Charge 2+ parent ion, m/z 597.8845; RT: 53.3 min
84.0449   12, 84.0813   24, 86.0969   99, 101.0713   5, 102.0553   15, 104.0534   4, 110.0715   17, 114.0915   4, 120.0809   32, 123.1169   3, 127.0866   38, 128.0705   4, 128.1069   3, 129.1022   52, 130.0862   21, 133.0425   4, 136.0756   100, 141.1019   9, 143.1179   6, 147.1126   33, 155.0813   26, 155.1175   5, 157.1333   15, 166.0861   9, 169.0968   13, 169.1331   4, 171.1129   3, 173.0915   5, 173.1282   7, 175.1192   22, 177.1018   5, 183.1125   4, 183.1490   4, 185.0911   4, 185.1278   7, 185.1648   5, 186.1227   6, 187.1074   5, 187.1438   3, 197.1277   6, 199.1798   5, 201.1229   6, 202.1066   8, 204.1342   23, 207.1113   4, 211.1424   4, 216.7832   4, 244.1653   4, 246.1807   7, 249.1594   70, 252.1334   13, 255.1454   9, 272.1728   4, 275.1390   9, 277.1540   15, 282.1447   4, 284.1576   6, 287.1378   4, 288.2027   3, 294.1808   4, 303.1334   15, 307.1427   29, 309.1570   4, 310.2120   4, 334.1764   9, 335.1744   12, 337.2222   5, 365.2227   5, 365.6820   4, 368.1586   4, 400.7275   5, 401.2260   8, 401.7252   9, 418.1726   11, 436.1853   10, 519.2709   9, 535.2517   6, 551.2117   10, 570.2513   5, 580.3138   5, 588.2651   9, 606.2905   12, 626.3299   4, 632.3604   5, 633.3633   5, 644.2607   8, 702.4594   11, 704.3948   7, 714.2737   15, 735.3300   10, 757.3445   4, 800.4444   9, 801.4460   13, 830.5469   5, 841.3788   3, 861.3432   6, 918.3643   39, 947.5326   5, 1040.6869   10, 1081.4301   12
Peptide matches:
- GPPLKPVLFVK	very strong
Theoretical neutral mass: 1193.7536 Da
Precursor mass error: +0.7 ppm
Share of listed intensity explained: 32%
Bond coverage: 6 of 10
Precursor neutral mass: 1193.754 Da
Order taken from the database: G1-P2, P6-F9
Identified fragments: y(1) +K 147.1126 | y(2) +V 246.1807 | y(6) 702.4594 | y(7) +K 830.5469 | y(9) +PL 1040.6869 | b(2) +GP 155.0813 | b(3) +P 252.1334 | b(4) +L 365.2227 | y(1)-H2O 129.1022 | y(1)-NH3 130.0862 | a(2) 127.0866 | a(4) 337.2222 | internal-PVL 310.2120 | imm K-NH3 84.0813 | imm L/I 86.0969 | imm F 120.0809
Looks chimeric with: IYGFYDEC[Carbamidomethyl]K [z=2] - b(2) 277.1540 | y(2) 307.1427 | b(3) 334.1764 | y(3) 436.1853 | y(4) 551.2117 | y(5) 714.2737 | y(6) 861.3432 | y(7) 918.3643 | y(8) 1081.4301

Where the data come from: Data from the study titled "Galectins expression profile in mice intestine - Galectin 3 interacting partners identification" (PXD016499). Taxon: Mus musculus. Conditions of this sample: strain: C57BL/6; material: jejunum enterocytes. Proteins were subjected to digestion with trypsin. Tandem mass spectra were obtained by HCD.